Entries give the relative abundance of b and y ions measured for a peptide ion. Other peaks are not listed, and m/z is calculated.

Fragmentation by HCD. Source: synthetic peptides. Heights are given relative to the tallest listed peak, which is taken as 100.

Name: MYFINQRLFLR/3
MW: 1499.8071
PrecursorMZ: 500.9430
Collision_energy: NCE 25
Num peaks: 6
295.111 8 b2
442.180 2 b3
473.783 6 y7²⁺
530.325 15 y8²⁺
603.859 100 y9²⁺
685.391 55 y10²⁺

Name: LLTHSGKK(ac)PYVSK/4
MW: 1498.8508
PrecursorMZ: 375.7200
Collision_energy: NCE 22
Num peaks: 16
147.113 3 y1
227.175 3 b2
233.145 2 b4²⁺
234.145 3 y2
297.168 5 y5²⁺
333.213 3 y3
382.221 3 y6²⁺
391.552 15 y10³⁺
425.235 58 y11³⁺
462.930 100 y12³⁺
474.779 3 y8²⁺
496.277 2 y4
518.295 16 y9²⁺
586.825 12 y10²⁺
593.329 12 y5
637.349 4 y11²⁺

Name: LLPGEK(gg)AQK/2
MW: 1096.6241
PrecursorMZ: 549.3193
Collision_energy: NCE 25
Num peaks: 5
227.175 7 b2
436.235 100 y7²⁺
492.777 2 y8²⁺
774.410 1 y6
871.463 22 y7

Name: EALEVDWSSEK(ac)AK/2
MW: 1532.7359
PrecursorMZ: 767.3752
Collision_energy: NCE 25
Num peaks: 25
147.113 4 y1
201.087 19 b2
218.150 5 y2
314.171 15 b3
388.255 6 y3
439.224 1 y7²⁺
443.214 24 b4
517.298 5 y4
542.282 12 b5
546.272 3 y9²⁺
604.330 15 y5
610.793 3 y10²⁺
657.309 7 b6
667.335 16 y11²⁺
691.362 39 y6
702.854 1 y12²⁺
843.388 5 b7
877.441 35 y7
930.420 2 b8
992.468 100 y8
1091.537 61 y9
1220.579 33 y10
1316.600 1 b11
1333.663 8 y11
1387.638 2 b12

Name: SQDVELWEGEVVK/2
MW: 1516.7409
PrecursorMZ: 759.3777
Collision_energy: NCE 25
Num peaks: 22
147.113 13 y1
216.098 75 b2
246.181 11 y2
331.125 89 b3
345.250 10 y3
430.193 37 b4
474.292 5 y4
531.314 31 y5
559.236 26 b5
660.356 39 y6
672.320 22 b6
715.862 2 y12²⁺
846.436 90 y7
858.399 8 b7
959.520 65 y8
987.442 5 b8
1088.562 100 y9
1173.506 3 b10
1187.631 28 y10
1272.574 3 b11
1302.658 76 y11
1371.643 2 b12